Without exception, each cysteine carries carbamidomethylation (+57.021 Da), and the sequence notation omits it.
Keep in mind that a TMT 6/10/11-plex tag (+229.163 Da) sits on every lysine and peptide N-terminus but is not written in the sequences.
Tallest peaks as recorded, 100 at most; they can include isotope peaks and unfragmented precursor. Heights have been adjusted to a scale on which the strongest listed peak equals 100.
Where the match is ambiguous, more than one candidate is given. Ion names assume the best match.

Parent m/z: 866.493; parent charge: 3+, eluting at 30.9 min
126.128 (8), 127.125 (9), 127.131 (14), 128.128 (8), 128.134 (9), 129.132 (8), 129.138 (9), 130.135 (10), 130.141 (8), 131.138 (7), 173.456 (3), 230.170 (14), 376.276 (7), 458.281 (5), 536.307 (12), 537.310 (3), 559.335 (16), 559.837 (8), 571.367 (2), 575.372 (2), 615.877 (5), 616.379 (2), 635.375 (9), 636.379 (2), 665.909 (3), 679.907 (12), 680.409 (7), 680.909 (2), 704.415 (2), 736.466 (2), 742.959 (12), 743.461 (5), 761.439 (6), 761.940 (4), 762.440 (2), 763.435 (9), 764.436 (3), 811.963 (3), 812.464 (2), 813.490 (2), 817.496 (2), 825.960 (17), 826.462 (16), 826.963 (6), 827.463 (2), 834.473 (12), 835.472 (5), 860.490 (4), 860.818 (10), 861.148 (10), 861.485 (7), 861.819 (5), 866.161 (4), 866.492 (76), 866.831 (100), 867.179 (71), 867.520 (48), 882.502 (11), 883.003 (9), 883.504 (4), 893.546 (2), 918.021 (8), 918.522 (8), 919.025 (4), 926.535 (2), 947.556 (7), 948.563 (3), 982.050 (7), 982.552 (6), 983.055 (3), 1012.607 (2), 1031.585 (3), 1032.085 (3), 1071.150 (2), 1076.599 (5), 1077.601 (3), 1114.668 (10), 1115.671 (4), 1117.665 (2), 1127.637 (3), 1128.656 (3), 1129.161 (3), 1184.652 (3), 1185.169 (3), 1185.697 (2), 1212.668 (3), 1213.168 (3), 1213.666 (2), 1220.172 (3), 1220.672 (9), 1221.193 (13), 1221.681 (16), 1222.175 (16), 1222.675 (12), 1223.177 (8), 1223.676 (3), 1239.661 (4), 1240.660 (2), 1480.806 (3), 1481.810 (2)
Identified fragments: 376.276 [y_1 +K] | 536.307 [y_2 +C] | 635.375 [y_3 +V] | 763.435 [y_4 +Q] | 834.473 [y_5 +A] | 947.556 [y_6 +L] | 1076.599 [y_7 +E] | 1239.661 [y_8 +Y] | 1480.806 [y_10 +LQ] | 1127.637 [y_15++] | 1117.665 [b_6] | 559.335 [b_6++] | 615.877 [b_7++ +L] | 679.907 [b_8++ +Q] | 761.439 [b_9++ +Y] | 825.960 [b_10++ +E] | 882.502 [b_11++ +L] | 918.021 [b_12++ +A] | 982.050 [b_13++ +Q] | 1031.585 [b_14++ +V] | 860.490 [prec-H2O+++] | 860.818 [prec-NH3+++] | 866.492 [prec+++] | 230.170 [cleaved tag] | 126.128 [tag reporter] | 127.125 [tag reporter] | 127.131 [tag reporter] | 128.128 [tag reporter] | 128.134 [tag reporter] | 129.132 [tag reporter] | 129.138 [tag reporter] | 130.135 [tag reporter] | 130.141 [tag reporter] | 131.138 [tag reporter] | 537.310 [y_2 M+1] | 559.837 [b_6++ M+1] | 616.379 [b_7++ M+1] | 636.379 [y_3 M+1] | 680.409 [b_8++ M+1] | 680.909 [b_8++ M+2] | 761.940 [b_9++ M+1] | 762.440 [b_9++ M+2] | 764.436 [y_4 M+1] | 826.462 [b_10++ M+1] | 826.963 [b_10++ M+2] | 827.463 [b_10++ M+3] | 835.472 [y_5 M+1] | 861.148 [prec-NH3+++ M+1] | 861.485 [prec-NH3+++ M+2] | 861.819 [prec-NH3+++ M+3] | 866.831 [prec+++ M+1] | 883.003 [b_11++ M+1] | 883.504 [b_11++ M+2] | 918.522 [b_12++ M+1] | 919.025 [b_12++ M+2] | 948.563 [y_6 M+1] | 982.552 [b_13++ M+1] | 983.055 [b_13++ M+2] | 1032.085 [b_14++ M+1] | 1077.601 [y_7 M+1] | 1240.660 [y_8 M+1] | 1481.810 [y_10 M+1]
Candidate: NSTIKDLQYELAQVCK
Chance of being right: 99%
Theoretical neutral mass: 2596.4503 Da
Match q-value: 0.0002
Protein: Dynein regulatory complex subunit 4 (GAS8, O95995)
Location: 414-429
Taxon: Homo sapiens
Measured neutral mass: 2596.457 Da
Residues the ladder does not order: S2-D6

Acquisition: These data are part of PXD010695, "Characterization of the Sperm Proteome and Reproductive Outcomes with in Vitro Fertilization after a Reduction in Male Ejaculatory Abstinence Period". The sample was prepared from Homo sapiens. The digestion used trypsin. The instrument in this experiment was Orbitrap Fusion; ions were fragmented by HCD.